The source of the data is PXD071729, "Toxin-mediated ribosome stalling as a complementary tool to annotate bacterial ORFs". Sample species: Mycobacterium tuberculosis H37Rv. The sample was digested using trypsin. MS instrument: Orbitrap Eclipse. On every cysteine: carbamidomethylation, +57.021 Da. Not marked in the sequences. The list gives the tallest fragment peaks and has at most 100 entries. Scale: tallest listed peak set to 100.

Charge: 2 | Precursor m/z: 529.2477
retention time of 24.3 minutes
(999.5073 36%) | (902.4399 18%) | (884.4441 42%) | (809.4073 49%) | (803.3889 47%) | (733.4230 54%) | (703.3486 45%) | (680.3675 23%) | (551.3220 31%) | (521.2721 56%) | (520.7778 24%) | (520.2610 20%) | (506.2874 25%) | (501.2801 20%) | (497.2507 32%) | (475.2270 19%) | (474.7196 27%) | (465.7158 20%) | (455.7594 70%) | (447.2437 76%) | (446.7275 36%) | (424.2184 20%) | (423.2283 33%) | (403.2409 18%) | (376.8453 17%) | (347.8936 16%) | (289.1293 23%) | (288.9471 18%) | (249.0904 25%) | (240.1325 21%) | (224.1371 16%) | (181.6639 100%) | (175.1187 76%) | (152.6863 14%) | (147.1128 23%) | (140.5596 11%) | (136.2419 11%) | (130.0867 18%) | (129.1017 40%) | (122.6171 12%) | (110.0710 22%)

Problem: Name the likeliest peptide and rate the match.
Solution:
1) M(ox)TEEKFEK	almost certain, 99%

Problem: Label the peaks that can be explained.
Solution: 147.11 -> y1 | 423.23 -> y3 | 551.32 -> y4 | 680.37 -> y5 | 809.41 -> y6 | 249.09 -> b2 | 129.10 -> y1-H2O | 130.09 -> y1-NH3 | 446.73 -> y7-H2O²⁺ | 497.25 -> parent-CH4SO²⁺

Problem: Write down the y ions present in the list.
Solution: y1, y3, y4, y5 and y6.

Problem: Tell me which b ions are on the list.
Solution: b2.